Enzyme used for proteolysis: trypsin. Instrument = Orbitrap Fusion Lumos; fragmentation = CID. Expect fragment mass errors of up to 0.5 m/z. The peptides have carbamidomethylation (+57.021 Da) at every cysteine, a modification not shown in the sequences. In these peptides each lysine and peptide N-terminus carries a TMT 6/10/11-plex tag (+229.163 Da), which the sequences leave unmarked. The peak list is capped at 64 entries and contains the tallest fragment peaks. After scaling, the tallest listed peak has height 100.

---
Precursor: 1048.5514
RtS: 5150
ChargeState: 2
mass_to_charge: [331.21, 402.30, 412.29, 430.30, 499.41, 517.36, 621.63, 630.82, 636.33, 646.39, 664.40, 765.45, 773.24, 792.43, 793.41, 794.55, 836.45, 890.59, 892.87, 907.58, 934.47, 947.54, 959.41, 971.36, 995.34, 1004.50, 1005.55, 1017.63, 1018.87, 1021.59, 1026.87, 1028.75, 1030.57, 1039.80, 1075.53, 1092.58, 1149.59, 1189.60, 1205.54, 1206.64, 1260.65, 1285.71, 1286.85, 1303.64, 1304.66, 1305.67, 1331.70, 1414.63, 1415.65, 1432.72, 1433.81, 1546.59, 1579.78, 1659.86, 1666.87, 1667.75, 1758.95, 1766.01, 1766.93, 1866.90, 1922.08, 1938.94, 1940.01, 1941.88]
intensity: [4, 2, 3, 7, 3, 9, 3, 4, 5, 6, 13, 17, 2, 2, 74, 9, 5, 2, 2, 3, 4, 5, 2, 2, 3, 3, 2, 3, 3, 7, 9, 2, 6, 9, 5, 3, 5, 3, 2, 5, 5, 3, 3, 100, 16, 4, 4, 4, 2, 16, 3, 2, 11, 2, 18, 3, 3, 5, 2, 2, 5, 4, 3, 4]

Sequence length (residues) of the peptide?
Its length is 19 residues.

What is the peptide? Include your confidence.
TVSFEPGGANAAGSALVYR
Posterior probability: 99%
Next best: none

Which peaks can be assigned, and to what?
{"765.45": "y7", "836.45": "y8", "907.58": "y9", "1021.59": "y10", "1092.58": "y11", "1149.59": "y12", "1206.64": "y13", "1303.64": "y14", "1432.72": "y15", "1579.78": "y16", "1666.87": "y17", "1766.01": "y18", "331.21": "b1", "430.30": "b2", "517.36": "b3", "664.40": "b4", "793.41": "b5", "890.59": "b6", "947.54": "b7", "1260.65": "b11", "1331.70": "b12", "1659.86": "b16", "1758.95": "b17", "1922.08": "b18", "1285.71": "y14-H2O", "1414.63": "y15-H2O", "412.29": "b2-H2O", "499.41": "b3-H2O", "646.39": "b4-H2O", "402.30": "a2", "636.33": "a4", "1039.80": "parent-H2O^2", "794.55": "b5 iso1", "1286.85": "y14-H2O iso1", "1304.66": "y14 iso1", "1433.81": "y15 iso1", "1667.75": "y17 iso1", "1766.93": "y18 iso1"}

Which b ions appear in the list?
b1, b2, b3, b4, b5, b6, b7, b11, b12, b16, b17 and b18.